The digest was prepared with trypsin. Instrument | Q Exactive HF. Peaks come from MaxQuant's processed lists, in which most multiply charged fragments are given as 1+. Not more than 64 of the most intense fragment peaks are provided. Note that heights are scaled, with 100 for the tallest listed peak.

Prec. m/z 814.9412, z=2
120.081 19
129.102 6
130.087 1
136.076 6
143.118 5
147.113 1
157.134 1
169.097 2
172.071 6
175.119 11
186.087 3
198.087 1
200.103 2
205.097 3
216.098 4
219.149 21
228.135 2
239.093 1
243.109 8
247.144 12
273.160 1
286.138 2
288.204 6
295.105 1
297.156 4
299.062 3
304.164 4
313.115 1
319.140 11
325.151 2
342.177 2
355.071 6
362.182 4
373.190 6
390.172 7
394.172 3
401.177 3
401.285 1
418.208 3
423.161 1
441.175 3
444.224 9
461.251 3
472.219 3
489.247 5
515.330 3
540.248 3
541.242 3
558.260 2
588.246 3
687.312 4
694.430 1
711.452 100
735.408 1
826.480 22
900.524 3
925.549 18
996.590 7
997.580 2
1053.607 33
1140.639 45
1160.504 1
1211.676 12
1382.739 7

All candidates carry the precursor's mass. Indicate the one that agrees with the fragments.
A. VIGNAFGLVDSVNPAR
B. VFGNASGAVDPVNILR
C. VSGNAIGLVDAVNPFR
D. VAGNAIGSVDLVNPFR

B: VFGNASGAVDPVNILR. b and y ions matched to peaks: 1 for A, 16 for B, 1 for C and 3 for D.

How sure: very strong
Annotated peaks: {"175.119": "y_1", "288.204": "y_2", "401.285": "y_3", "515.330": "y_4", "711.452": "y_6", "826.480": "y_7", "925.549": "y_8", "996.590": "y_9", "1053.607": "y_10", "1140.639": "y_11", "1211.676": "y_12", "1382.739": "y_14", "247.144": "b_2", "304.164": "b_3", "418.208": "b_4", "489.247": "b_5", "694.430": "y_6-17", "472.219": "b_5-17", "687.312": "b_8-17", "219.149": "a_2", "461.251": "a_5", "172.071": "int GN", "186.087": "int NA", "198.087": "int ASG-18", "205.097": "int FG", "216.098": "int ASG", "228.135": "int NI", "243.109": "int GNA", "286.138": "int AVD", "319.140": "int FGN", "120.081": "imm(F)"}